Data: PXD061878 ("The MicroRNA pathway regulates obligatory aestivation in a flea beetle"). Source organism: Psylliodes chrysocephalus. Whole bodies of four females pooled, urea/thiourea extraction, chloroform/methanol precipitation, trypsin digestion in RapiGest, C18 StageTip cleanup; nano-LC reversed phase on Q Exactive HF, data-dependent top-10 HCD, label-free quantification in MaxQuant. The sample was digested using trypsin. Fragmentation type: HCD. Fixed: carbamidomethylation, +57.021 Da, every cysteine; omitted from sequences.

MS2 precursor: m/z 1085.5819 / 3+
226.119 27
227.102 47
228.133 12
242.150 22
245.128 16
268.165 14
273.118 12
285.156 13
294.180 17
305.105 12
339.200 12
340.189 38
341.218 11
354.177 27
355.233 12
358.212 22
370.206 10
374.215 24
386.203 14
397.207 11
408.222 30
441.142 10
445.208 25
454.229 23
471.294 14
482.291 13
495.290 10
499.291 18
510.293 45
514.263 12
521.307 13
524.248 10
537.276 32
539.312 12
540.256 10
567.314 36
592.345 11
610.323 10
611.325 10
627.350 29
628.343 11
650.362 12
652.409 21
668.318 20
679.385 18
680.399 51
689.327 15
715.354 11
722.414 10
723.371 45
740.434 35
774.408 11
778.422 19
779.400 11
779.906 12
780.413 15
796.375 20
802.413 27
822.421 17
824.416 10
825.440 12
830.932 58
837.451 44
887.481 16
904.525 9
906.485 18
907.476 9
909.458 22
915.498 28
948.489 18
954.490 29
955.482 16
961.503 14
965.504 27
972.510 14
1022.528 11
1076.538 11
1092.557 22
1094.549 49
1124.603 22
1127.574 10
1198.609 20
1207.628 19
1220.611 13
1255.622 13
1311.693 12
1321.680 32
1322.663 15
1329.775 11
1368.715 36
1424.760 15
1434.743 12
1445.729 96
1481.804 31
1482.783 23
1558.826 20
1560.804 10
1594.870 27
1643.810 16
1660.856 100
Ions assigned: y2 at 294.180, y3 at 408.222, y4 at 521.307, y5 at 592.345, y6 at 679.385, y6^2 at 340.189, y7 at 780.413, y8 at 837.451, y9 at 965.504, y10 at 1094.549, y11 at 1207.628, y12 at 1321.680, y13 at 1434.743, y15 at 1660.856, y15^2 at 830.932, y16^2 at 887.481, b3 at 268.165, b4 at 397.207, b5 at 510.293, b6 at 567.314, b7 at 680.399, b11 at 1124.603, b13 at 1368.715, b14 at 1481.804, b15 at 1594.870, y9-NH3 at 948.489, y10-H2O at 1076.538, y15-NH3 at 1643.810, y15-NH3^2 at 822.421, internal GLPA at 339.200, internal INL at 341.218, internal PFI at 358.212, internal SALN at 386.203, internal PAFE at 445.208, internal PEIN at 454.229, internal PFII at 471.294, internal PAFEPF at 689.327
Possible identities:
1) GIPELGLPAFEPFIIPEINLEQGTSALNFK - high, 99%
Modifications: none | Molecular formula: C153H236N34O44 | Bonds covered: 21 of 29 | Source protein: Uncharacterized protein (PSYICH_LOCUS670, A0A9P0CHR3) | Position in protein: 89-118 | Taxon: Psylliodes chrysocephalus